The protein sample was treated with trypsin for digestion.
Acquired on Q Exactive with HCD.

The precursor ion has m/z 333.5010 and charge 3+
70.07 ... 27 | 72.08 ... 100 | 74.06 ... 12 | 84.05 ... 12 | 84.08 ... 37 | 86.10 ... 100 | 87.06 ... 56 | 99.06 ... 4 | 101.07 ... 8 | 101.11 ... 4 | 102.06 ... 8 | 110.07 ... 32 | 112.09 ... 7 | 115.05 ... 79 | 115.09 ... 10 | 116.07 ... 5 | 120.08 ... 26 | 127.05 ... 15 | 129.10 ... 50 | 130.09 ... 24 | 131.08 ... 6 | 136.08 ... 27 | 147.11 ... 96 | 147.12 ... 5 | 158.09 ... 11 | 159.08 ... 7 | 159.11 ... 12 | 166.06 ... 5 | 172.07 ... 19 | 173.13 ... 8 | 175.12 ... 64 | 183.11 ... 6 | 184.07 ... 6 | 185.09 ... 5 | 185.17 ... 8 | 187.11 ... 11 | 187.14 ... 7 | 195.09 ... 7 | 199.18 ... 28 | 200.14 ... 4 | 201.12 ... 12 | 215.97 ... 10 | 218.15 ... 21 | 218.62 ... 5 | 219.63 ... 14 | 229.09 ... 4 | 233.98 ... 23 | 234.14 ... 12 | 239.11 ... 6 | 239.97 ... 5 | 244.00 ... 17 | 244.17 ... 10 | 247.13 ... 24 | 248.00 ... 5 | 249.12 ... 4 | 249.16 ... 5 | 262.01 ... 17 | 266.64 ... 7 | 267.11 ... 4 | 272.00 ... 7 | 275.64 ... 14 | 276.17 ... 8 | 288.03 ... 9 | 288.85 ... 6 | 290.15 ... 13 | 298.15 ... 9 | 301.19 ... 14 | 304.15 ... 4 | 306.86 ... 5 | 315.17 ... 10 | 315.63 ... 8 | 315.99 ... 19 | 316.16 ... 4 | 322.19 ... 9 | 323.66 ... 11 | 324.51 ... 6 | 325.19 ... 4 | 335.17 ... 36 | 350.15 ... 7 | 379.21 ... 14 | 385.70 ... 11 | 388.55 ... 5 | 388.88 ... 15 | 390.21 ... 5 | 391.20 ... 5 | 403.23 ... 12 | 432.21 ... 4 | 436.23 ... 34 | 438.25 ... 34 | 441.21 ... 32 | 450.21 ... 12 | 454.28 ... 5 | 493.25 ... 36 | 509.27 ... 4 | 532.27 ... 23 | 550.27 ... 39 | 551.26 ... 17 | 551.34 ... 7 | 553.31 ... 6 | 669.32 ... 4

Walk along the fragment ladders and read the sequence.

Given a precursor m/z of 333.5010 and a charge of 3+, the neutral mass equals 997.481 Da.

Beginning at water plus a proton (19.018), read the y ions from the C-terminus:
y1 175.12: +156.10 = R
y2 290.15: +115.03 = D
y3 403.23: +113.08 = L/I
y4 532.27: +129.04 = E
y5 669.32: +137.05 = H
Last y -> MH+ (whole peptide): 329.17 = unidentified residues

Reading, N- to C-terminus: (329.17 Da)HELDR (unresolved stretches are given as masses). I and L are not distinguished.

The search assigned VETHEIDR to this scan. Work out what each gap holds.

VET weighs 329.159, for the gap of 329.17.
Calculated mass 997.483 Da; observed 997.481 Da.

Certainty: 0.99
Assignments: 175.12 [y1]; 290.15 [y2]; 403.23 [y3]; 532.27 [y4]; 266.64 [y4^2+]; 669.32 [y5]; 335.17 [y5^2+]; 385.70 [y6^2+]; 450.21 [y7^2+]; 158.09 [y1-NH3]; 441.21 [y7-H2O^2+]; 201.12 [a2]; 72.08 [immonium V]; 74.06 [immonium T]; 84.05 [immonium E-H2O]; 86.10 [immonium L/I]; 102.06 [immonium E]; 110.07 [immonium H]; 112.09 [immonium R-NH3]